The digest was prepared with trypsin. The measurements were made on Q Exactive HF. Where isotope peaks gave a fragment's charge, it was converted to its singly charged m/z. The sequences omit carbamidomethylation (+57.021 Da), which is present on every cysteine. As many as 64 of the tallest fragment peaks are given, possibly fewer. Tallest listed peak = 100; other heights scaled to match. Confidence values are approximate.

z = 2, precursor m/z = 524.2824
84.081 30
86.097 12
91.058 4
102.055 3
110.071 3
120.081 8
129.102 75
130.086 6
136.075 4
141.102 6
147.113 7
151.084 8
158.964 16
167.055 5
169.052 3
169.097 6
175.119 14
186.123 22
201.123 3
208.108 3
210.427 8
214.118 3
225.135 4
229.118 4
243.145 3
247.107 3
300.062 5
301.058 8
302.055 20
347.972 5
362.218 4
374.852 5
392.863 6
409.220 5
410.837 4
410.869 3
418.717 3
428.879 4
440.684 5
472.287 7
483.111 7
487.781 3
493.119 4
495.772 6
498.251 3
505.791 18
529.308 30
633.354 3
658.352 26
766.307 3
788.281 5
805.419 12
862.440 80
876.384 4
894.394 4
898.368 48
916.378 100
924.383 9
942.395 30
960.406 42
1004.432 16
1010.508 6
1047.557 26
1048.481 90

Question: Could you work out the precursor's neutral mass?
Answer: 1046.550 Da, from (m/z − 1.00728) × 2.

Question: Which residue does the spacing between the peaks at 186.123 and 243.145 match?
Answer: The spacing of 57.022 matches glycine (G), whose residue mass is 57.021.

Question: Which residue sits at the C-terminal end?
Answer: It is arginine (R).

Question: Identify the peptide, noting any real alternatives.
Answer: GKGFEGPVTR
Est. probability: 0.99

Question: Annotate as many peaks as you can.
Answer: y1 = 175.119; y4 = 472.287; y5 = 529.308; y6 = 658.352; y7 = 805.419; y8 = 862.440; y9^2 = 495.772; b2 = 186.123; b3 = 243.145; b2-17 = 169.097; b3-18 = 225.135; precursor = 1047.557; imm K-17 = 84.081; imm E = 102.055; imm F = 120.081